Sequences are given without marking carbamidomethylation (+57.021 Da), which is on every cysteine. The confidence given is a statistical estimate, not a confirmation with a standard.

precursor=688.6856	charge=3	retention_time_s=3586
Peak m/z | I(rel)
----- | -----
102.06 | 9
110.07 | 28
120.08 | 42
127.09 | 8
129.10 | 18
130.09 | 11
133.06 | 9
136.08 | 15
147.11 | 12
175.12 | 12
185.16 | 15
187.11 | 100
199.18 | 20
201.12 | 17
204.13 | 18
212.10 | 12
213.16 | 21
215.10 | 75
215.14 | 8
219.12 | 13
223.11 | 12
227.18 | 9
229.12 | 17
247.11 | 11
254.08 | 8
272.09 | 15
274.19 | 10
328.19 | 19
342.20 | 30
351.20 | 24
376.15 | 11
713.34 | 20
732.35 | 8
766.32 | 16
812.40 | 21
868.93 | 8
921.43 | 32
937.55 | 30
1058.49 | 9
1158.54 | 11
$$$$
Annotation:
- 102.06: Imm-E
- 110.07: Imm-H
- 120.08: Imm-F
- 129.10: y1-H2O
- 130.09: y1-NH3
- 147.11: y1
- 185.16: int VL-CO
- 187.11: a2
- 199.18: int LI-CO
- 201.12: int LS
- 204.13: y2
- 213.16: int VL
- 215.10: b2
- 227.18: int LI
- 229.12: int ID
- 328.19: b3
- 342.20: int LID
- 351.20: y3
- 812.40: y14²⁺
- 868.93: y15²⁺
- 921.43: y8
- 1058.49: y9
Best match: DVLIDLLSHHPEQTDFGK
Assignment confidence: highly likely
Mods: none
Mass error: +1.3 ppm
Matched intensity: 71%
Backbone bonds with an ion: 8 of 17
Protein: Glucose-1-phosphate adenylyltransferase (glgC, Q31QN4)
Position in protein: 219-236

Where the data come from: Sample: Synechococcus elongatus PCC 7942 = FACHB-805. Conditions of this sample: strain: PCC 7942; material: isolated thylakoid membranes; genotype: wild type; medium: BG11; treatment: growth light (40 µmol photons m-2 s-1); time: 14 days. Peptides were produced with trypsin as the protease. The measurements were made on Q Exactive.